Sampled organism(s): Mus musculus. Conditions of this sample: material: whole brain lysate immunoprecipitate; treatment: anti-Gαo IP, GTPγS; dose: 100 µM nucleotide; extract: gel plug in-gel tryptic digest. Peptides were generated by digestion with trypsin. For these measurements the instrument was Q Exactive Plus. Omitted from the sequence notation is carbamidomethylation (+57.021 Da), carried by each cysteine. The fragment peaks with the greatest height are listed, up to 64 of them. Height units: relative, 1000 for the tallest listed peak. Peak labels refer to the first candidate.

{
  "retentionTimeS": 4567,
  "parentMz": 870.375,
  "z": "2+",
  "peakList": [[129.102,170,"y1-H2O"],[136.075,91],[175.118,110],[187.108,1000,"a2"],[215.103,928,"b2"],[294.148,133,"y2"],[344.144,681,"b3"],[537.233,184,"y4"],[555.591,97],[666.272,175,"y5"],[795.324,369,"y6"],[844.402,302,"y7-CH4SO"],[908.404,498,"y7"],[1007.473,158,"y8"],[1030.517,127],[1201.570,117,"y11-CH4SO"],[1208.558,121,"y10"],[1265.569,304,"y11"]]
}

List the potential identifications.
DVEMGNSVIEENEM(ox)K 0.99

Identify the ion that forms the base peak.
It is a2 at m/z 187.108: the first 2 residues (DV), charge 1+, minus CO.

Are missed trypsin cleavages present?
Count: 0.

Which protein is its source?
Excitatory amino acid transporter 1 (Slc1a3, P56564), residues 506 to 520.

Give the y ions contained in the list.
y2, y4, y5, y6, y7, y8, y10 and y11.